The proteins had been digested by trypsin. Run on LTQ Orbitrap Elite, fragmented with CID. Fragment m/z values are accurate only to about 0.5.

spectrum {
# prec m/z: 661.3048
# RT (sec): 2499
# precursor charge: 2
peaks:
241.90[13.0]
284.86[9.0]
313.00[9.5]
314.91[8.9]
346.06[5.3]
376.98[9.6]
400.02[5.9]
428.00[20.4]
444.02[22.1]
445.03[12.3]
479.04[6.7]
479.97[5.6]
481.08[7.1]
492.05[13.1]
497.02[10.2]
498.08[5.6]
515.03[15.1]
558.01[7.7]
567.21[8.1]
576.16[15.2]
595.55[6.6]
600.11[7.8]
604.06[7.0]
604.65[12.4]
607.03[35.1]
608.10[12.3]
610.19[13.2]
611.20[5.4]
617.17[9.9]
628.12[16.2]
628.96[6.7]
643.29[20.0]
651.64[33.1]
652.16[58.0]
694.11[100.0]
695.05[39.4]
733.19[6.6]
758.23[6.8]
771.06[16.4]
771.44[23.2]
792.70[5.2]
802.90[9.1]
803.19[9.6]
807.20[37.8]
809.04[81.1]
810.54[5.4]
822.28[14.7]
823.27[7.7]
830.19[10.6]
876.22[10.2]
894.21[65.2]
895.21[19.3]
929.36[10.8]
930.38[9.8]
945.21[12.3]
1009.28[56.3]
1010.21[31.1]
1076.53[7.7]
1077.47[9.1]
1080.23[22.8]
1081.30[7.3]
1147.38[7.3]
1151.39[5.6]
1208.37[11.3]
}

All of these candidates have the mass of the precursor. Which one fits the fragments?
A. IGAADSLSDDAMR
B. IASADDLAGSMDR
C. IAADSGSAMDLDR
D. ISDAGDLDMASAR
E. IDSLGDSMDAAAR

The answer is A, IGAADSLSDDAMR.

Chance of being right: 0.99
Labelled peaks:
y3: 376.98
y4: 492.05
y5: 607.03
y6: 694.11
y7: 807.20
y8: 894.21
y9: 1009.28
y10: 1080.23
y11: 1151.39
y11++: 576.16
y12: 1208.37
y12++: 604.65
b3: 241.90
b4: 313.00
b5: 428.00
b6: 515.03
b7: 628.12
b9: 830.19
b10: 945.21
b12: 1147.38
y8-H2O: 876.22
y11-H2O++: 567.21
y12-H2O++: 595.55
b6-H2O: 497.02
b7-H2O: 610.19
a5: 400.02
a7: 600.11
precursor-H2O++: 652.16
y5 isotope: 608.10
b7-H2O isotope: 611.20
b7 isotope: 628.96
y6 isotope: 695.05
y8 isotope: 895.21
y9 isotope: 1010.21
y10 isotope: 1081.30